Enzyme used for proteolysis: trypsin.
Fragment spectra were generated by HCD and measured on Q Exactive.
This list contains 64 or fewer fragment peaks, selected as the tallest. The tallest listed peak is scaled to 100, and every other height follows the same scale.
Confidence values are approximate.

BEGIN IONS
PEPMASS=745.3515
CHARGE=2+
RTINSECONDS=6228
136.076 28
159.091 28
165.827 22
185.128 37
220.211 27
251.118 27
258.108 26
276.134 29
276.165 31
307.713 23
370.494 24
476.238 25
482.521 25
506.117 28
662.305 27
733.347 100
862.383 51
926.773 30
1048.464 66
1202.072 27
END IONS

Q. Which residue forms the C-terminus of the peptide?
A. Arginine, R.

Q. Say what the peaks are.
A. 276.165 y2 +TR, 476.238 y4 +AE, 662.305 y6 +AD, 733.347 y7 +A, 862.383 y8 +E, 1048.464 y9 +W, 185.128 b2 +LA, 258.108 int(AGE), 159.091 imm(W)

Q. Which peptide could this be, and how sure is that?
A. LAAGEWEAADAETR
Est. probability: 99%
Other contenders: none

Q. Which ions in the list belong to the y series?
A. y2, y4, y6, y7, y8 and y9.

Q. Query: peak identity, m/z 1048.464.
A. The annotation at m/z 1048.464 is y9, which stands for the last 9 residues (WEAADAETR), charge 1+.

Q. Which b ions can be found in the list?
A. b2.

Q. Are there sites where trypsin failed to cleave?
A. None were missed.